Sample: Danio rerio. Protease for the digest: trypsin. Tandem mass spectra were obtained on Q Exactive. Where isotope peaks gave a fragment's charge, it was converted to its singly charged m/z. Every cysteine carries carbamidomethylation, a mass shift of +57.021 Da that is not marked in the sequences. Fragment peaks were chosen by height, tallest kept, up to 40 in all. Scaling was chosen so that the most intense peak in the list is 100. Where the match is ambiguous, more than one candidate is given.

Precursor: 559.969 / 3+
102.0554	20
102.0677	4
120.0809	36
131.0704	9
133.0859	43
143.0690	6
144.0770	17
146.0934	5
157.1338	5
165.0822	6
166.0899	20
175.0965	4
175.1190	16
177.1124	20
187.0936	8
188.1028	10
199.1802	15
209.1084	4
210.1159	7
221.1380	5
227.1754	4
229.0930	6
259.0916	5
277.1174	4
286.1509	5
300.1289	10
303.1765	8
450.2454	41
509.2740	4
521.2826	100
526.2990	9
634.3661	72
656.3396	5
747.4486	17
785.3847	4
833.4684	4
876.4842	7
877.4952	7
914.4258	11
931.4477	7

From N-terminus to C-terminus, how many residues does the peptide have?
The peptide is 14 residues long.

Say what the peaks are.
y1 +R at 175.1190 | y2 +Q at 303.1765 | y3 +F at 450.2454 | y4 +A at 521.2826 | y5 +L at 634.3661 | y6 +L at 747.4486 | y7 +E at 876.4842 | b2 +LL at 227.1754 | b5 +NNA at 526.2990 | b8 +FEE at 931.4477 | y2-NH3 at 286.1509 | b5-NH3 at 509.2740 | b6-NH3 at 656.3396 | b7-NH3 at 785.3847 | b8-NH3 at 914.4258 | a2 at 199.1802 | NN internal at 229.0930 | EE internal at 259.0916 | FE internal at 277.1174 | NNA internal at 300.1289 | E immonium at 102.0554 | F immonium at 120.0809 | y7 13C at 877.4952

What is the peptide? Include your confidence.
LLNNAFEELLAFQR [99%]

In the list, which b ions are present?
b2, b5 and b8.

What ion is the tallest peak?
The ion y4 gives the peak at m/z 521.2826; it corresponds to the last 4 residues (AFQR), charge 1+.